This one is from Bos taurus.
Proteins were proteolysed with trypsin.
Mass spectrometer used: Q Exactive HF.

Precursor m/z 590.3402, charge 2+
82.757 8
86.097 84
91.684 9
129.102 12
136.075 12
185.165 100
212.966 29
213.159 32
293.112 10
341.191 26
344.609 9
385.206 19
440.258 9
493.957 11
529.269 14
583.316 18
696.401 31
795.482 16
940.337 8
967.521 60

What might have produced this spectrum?
VLGDVIE(me)VHGK (prob. 90%)

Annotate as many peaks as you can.
immonium L/I 86.097; y1-H2O 129.102; a2 185.165; b2 213.159; y3 341.191; b4 385.206; y4 440.258; y5 583.316; y6 696.401; y9 967.521

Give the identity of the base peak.
Peak at m/z 185.165, assigned a2: the first 2 residues (VL), charge 1+, minus CO.

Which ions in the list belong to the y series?
y3, y4, y5, y6 and y9.

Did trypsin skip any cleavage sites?
Missed cleavages: none.